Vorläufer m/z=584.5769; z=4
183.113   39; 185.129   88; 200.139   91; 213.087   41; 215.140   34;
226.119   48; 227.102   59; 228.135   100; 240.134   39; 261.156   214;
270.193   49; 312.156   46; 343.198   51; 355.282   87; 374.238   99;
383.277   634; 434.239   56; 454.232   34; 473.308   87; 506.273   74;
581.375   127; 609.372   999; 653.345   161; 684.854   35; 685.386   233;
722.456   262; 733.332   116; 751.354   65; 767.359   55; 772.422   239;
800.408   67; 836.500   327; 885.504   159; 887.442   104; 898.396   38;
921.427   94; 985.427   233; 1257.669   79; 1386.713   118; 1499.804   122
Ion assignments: 609.372 b5; 383.277 b3; 836.500 b7; 722.456 b6; 772.422 y7; 685.386 y6; 261.156 y2; 653.345 b11-NH3++; 885.504 y8; 581.375 a5; 1499.804 y13; 1386.713 y12; 228.135 internal LN; 374.238 y3; 200.139 internal LN-CO; 355.282 a3; 473.308 y4; 1257.669 y11; 227.102 internal PE; 343.198 y6++; 270.193 b2; 312.156 internal PDV; 213.087 internal PD; 684.854 y12-H2O++; 454.232 internal PELN
Suggested sequence: RLLPELNLEDEKLSPDVLNK
Reliability: 99%
Mods: none
Elemental formula: C103H175N27O34
Theoretical neutral mass: 2334.2795 Da
Share of listed intensity explained: 79%
Backbone bonds with an ion: 13 of 19
Source protein: AAA family ATPase, CDC48 subfamily protein (cdc48-6, A0A060HU21)
Location: 398-417
Taxon: Nitrososphaera viennensis
Measured neutral mass: 2334.278 Da
Order not fixed by the main ion series: R1-L2, P4-E5, D10-K12, P15-D16, N19-K20

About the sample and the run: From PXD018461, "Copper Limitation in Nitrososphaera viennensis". The biological source of the sample is Nitrososphaera viennensis EN76. Conditions of this sample: strain: EN76; material: cells; treatment: copper limitation (TETA chelator); time: 13 days; extract: TRIzol protein extract. Digestion protease: trypsin. The experiment used Q Exactive Plus as its mass spectrometer. Charge deconvolution was applied to those fragments whose charge was readable.